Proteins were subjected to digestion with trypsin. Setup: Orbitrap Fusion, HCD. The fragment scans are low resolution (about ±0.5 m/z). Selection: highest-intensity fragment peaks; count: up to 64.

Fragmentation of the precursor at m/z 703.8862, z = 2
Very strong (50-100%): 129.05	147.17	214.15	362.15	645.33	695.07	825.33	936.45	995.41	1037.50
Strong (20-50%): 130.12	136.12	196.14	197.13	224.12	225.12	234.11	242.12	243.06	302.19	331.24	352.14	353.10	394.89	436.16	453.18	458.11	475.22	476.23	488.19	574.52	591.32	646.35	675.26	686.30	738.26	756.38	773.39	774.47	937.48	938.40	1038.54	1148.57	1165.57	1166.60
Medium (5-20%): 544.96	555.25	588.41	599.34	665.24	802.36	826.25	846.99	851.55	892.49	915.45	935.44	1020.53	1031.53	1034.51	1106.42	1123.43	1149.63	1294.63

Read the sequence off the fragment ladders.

The precursor, m/z 703.8862 with charge state 2+, has neutral mass 1405.758 Da.

y series, C-terminal end first, starting from the mass of water plus a proton (19.018):
y1 147.17: +128.15 = K/Q
y2 234.11: +86.94 = S
y(n) 362.15: +128.04 = possibly K/Q, or A + G (order not shown)
y(n) 475.22: +113.07 = L/I
y(n) 588.41: +113.19 = L/I
y(n) 645.33: +56.92 = G
y(n) 773.39: +128.06 = K/Q
y(n) 936.45: +163.06 = Y
y(n) 1037.50: +101.05 = T
y(n) 1165.57: +128.07 = K/Q
Mass difference, last y ion to MH+: 241.20 = possibly K/Q + L/I (order not shown)

What the steps support is [241.20](K/Q)TY(K/Q)GLL[128.04]S(K/Q); they leave the rest open. L is written for L/I.

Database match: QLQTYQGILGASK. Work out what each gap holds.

241.20: QL, 241.143 by calculation
128.04: GA, 128.059 by calculation
Its calculated mass is 1405.757 Da, and the precursor gives 1405.758.

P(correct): 99%
Assigned peaks:
129.05	y1-18
136.12	imm(Y)
147.17	y1
214.15	a2
224.12	b2-18
234.11	y2
242.12	b2
352.14	b3-18
353.10	b3-17
362.15	y4
453.18	b4-18
458.11	y5-17
475.22	y5
588.41	y6
645.33	y7
695.07	parent-18(2+)
773.39	y8
802.36	b7-17
915.45	b8-17
936.45	y9
937.48	y9 13C
1020.53	y10-17
1037.50	y10
1038.54	y10 13C
1148.57	y11-17
1149.63	y11-17 13C
1165.57	y11
1166.60	y11 13C